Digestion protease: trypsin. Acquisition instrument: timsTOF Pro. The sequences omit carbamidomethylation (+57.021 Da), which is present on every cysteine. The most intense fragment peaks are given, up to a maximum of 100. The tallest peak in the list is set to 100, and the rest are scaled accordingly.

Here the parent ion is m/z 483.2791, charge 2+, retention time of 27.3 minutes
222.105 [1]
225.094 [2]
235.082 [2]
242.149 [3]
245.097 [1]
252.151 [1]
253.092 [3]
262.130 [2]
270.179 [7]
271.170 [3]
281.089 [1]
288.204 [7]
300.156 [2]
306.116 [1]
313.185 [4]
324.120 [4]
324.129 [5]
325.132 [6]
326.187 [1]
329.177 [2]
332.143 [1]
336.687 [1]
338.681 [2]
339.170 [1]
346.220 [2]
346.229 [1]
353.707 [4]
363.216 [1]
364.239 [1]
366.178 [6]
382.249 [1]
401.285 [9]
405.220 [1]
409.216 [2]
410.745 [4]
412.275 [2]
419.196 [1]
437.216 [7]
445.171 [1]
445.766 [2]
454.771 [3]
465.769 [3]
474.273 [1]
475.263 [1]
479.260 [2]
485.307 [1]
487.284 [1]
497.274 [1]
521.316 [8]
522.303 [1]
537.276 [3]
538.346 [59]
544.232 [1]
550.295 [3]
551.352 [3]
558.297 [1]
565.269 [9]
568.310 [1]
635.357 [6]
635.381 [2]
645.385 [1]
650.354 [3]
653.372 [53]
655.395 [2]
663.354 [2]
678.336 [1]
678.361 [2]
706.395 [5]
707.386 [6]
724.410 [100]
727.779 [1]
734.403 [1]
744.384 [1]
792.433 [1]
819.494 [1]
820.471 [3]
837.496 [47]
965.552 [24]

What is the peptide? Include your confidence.
GALADHILR - 99%

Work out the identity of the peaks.
- y6+, 724.410
- y4+, 538.346
- y5+, 653.372
- y7+, 837.496
- p+, 965.552
- b6+, 565.269
- y3+, 401.285
- y4-NH3+, 521.316
- int(LADH), 437.216
- y2+, 288.204
- y5-H2O+, 635.357
- int(DHI), 366.178
- y6-NH3+, 707.386
- int(ADH), 324.129
- y6-H2O+, 706.395
- y7-NH3++, 410.745
- y6-H2O++, 353.707
- b4+, 313.185
- y8++, 454.771
- int(DH), 253.092
- y7-NH3+, 820.471
- a6+, 537.276
- b3+, 242.149
- int(DHIL), 479.260
- int(LAD), 300.156
- b7+, 678.361
- y8-H2O++, 445.766
- y7-H2O+, 819.494
- p-H2O++, 474.273